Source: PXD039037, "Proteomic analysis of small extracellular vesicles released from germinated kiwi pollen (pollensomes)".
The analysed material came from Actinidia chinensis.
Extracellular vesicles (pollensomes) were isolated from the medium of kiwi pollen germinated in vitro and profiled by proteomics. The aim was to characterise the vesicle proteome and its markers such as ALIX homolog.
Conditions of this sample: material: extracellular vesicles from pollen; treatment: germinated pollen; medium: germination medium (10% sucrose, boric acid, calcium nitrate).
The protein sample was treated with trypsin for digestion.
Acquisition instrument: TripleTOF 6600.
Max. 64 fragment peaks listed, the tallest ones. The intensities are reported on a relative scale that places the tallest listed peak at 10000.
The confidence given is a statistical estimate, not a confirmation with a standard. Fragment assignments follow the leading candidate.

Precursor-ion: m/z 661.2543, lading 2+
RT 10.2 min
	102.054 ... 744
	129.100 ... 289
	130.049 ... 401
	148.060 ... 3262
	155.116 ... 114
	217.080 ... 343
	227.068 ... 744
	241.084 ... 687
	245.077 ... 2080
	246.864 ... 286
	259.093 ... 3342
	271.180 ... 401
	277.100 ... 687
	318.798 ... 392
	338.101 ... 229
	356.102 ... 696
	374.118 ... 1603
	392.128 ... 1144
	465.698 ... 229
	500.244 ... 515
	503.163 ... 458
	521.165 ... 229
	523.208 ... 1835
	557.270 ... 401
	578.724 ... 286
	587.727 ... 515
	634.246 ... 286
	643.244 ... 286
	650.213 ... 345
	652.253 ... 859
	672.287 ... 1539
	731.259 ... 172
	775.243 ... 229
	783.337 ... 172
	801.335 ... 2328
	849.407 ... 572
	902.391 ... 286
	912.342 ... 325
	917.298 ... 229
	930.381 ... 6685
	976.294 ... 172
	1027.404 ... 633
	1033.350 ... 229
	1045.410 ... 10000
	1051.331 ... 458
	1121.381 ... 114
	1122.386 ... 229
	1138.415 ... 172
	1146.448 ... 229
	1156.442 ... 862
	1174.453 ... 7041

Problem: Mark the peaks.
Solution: 102.054 [Imm-E]; 130.049 [y1-H2O]; 148.060 [y1]; 217.080 [internal-DE-CO]; 227.068 [internal-DE-H2O]; 245.077 [internal-DE]; 259.093 [y2-H2O]; 271.180 [b3]; 277.100 [y2]; 374.118 [y3-H2O]; 392.128 [y3]; 465.698 [b10^2]; 500.244 [b6]; 503.163 [y4-H2O]; 521.165 [y4]; 523.208 [b11^2]; 557.270 [b7]; 578.724 [b12-H2O^2]; 587.727 [b12^2]; 650.213 [y5]; 652.253 [precursor-H2O^2]; 672.287 [b8]; 783.337 [b9-H2O]; 801.335 [b9]; 930.381 [b10]; 976.294 [y9-H2O]; 1027.404 [b11-H2O]; 1045.410 [b11]; 1051.331 [y10]; 1122.386 [y11]; 1146.448 [a12]; 1156.442 [b12-H2O]; 1174.453 [b12]

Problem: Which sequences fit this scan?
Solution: {"KAAGGDGDEEDEE": "99%"}

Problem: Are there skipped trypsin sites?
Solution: 1, located after K1.

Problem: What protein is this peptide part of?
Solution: 40S ribosomal protein S9-2 (CEY00_Acc05739, A0A2R6RKB4), residues 185 to 197; the same sequence is also encoded elsewhere (other genes: 5).

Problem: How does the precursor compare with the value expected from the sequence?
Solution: The calculated value is m/z 661.2550, and the resulting error is -1.0 ppm.